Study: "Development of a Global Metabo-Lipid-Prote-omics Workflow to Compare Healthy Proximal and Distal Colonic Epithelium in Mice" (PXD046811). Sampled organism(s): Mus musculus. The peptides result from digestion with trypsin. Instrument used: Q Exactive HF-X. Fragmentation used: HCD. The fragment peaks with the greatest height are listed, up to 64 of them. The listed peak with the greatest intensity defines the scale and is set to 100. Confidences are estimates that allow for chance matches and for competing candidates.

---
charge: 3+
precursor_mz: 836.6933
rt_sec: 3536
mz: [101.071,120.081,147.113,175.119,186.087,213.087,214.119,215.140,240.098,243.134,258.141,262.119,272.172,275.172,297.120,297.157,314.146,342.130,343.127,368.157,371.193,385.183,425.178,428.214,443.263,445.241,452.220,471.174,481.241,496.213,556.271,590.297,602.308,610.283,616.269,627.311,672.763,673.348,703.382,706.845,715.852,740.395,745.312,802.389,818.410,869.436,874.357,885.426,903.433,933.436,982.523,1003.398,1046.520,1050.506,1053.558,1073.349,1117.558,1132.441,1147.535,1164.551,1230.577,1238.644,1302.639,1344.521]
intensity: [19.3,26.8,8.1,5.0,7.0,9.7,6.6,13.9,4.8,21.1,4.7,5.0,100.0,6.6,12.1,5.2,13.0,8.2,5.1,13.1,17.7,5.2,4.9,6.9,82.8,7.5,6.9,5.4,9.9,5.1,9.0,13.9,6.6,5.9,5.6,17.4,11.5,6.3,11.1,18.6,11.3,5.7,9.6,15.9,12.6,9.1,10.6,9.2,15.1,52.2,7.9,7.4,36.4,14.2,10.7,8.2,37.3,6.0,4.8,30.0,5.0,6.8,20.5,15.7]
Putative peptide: RVSVC(+57.02)AETFNPDEEEEDNDPR, almost certain, 99%
Error: +2.9 ppm
Share of listed intensity explained: 35%
Cleavages seen: 13 of 20
Taxon: Mus musculus
Precursor neutral mass: 2507.058 Da
Fragment annotation:
mz,ion
175.119,y1
272.172,y2
616.269,y5
745.312,y6
874.357,y7
1003.398,y8
1132.441,y9
1344.521,y11
672.763,y11++
602.308,b5
673.348,b6
802.389,b7
903.433,b8
452.220,b8++
1050.506,b9
1164.551,b10
120.081,b2-NH3++
885.426,b8-H2O
342.130,int PDE
471.174,int PDEE
Likely co-fragmented peptide: LEQGQAIDDLM(+15.99)PAQK [z=2] - y1 147.113, b2 243.134, y2 275.172, b3 371.193, b4 428.214, y4 443.263, b5 556.271, y5 590.297, b6 627.311, y6 703.382, b7 740.395, y7 818.410, y8 933.436, y9 1046.520, y10 1117.558, b11 1230.577, y12 1302.639